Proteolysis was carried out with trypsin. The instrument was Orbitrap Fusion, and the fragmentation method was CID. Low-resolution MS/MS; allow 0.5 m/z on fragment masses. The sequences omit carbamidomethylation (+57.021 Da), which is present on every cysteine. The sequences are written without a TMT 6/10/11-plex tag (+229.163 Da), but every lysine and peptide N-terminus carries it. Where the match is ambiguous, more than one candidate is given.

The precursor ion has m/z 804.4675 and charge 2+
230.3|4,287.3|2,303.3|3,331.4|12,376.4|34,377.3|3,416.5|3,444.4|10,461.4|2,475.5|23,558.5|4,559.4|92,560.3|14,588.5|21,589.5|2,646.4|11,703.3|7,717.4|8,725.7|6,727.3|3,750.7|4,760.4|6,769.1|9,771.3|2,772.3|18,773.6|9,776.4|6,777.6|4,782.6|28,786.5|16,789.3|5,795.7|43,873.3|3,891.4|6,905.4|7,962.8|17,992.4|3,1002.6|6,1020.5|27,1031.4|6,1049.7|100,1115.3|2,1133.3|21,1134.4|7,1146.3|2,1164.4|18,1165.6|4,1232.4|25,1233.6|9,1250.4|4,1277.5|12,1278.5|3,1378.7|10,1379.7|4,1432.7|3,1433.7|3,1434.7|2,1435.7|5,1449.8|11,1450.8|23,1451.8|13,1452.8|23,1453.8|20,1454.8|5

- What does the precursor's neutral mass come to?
  1606.920 Da. Working: subtract the proton mass 1.00728 from the m/z, then multiply by 2.

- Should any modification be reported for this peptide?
  No, none to report.

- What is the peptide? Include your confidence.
  1. TLDSGTSEIVK	99%

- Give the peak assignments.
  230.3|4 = n/a,287.3|2 = n/a,303.3|3 = a1,331.4|12 = b1,376.4|34 = y1,377.3|3 = y1+i,416.5|3 = a2,444.4|10 = b2,461.4|2 = n/a,475.5|23 = y2,558.5|4 = n/a,559.4|92 = b3,560.3|14 = b3+i,588.5|21 = y3,589.5|2 = y3+i,646.4|11 = b4,703.3|7 = b5,717.4|8 = y4,725.7|6 = n/a,727.3|3 = n/a,750.7|4 = n/a,760.4|6 = n/a,769.1|9 = n/a,771.3|2 = n/a,772.3|18 = n/a,773.6|9 = n/a,776.4|6 = a6,777.6|4 = n/a,782.6|28 = n/a,786.5|16 = b6-H2O or y5-H2O,789.3|5 = n/a,795.7|43 = prec-H2O²⁺,873.3|3 = n/a,891.4|6 = b7,905.4|7 = y6,962.8|17 = y7,992.4|3 = n/a,1002.6|6 = b8-H2O,1020.5|27 = b8,1031.4|6 = n/a,1049.7|100 = y8,1115.3|2 = n/a,1133.3|21 = n/a,1134.4|7 = n/a,1146.3|2 = n/a,1164.4|18 = y9,1165.6|4 = y9+i,1232.4|25 = n/a,1233.6|9 = n/a,1250.4|4 = n/a,1277.5|12 = y10,1278.5|3 = y10+i,1378.7|10 = n/a,1379.7|4 = n/a,1432.7|3 = n/a,1433.7|3 = n/a,1434.7|2 = n/a,1435.7|5 = n/a,1449.8|11 = n/a,1450.8|23 = n/a,1451.8|13 = n/a,1452.8|23 = n/a,1453.8|20 = n/a,1454.8|5 = n/a

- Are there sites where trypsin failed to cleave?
  No site was missed.